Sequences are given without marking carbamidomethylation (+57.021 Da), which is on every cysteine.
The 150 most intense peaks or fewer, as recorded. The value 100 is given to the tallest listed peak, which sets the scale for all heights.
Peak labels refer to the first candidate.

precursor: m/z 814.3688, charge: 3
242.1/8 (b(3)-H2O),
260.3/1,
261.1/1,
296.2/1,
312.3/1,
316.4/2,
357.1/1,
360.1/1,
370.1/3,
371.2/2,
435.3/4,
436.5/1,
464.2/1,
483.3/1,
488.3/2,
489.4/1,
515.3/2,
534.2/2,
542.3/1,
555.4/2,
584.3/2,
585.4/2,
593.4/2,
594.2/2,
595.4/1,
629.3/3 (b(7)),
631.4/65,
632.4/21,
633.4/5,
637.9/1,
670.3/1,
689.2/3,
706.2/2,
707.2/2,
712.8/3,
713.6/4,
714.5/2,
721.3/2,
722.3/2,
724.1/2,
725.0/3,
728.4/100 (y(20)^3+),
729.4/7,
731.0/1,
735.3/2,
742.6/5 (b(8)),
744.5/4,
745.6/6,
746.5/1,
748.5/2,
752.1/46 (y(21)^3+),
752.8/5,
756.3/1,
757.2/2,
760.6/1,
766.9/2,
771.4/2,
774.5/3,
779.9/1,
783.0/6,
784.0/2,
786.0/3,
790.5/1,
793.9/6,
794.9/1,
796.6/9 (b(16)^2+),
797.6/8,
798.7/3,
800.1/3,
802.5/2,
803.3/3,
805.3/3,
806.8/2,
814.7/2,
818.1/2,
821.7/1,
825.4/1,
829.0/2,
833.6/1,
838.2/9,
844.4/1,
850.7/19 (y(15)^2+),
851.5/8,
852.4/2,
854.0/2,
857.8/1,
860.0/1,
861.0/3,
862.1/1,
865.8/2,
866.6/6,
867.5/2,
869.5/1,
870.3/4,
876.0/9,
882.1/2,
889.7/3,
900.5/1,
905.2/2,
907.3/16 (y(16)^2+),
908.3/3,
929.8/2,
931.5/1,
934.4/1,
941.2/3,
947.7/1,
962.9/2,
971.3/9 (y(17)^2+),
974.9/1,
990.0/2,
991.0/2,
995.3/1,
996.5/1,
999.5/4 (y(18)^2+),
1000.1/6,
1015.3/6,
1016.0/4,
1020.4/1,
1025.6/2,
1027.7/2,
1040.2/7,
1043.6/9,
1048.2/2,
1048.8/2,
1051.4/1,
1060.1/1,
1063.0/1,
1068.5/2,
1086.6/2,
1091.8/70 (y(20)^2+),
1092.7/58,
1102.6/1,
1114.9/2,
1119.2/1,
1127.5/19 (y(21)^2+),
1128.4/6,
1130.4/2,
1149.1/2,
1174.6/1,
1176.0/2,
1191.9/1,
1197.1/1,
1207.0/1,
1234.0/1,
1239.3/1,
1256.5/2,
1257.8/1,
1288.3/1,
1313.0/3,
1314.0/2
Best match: STAPSGQLSADVCSACHPFYTGK
How sure: firm
Chemical formula: C103H157N29O36S2
Theoretical neutral mass: 2440.0787 Da
Mass error: +2.4 ppm
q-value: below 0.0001
Source protein: Large ribosomal subunit protein bL31 (rpmE, U1GIM6)
Location: 26-48
Species: Cutibacterium granulosum

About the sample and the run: Biological source: Cutibacterium granulosum DSM 20700. Digest: trypsin. The mass spectrometer used was Orbitrap Fusion Lumos, with CID as the fragmentation method. The fragment scans are low resolution (about ±0.5 m/z).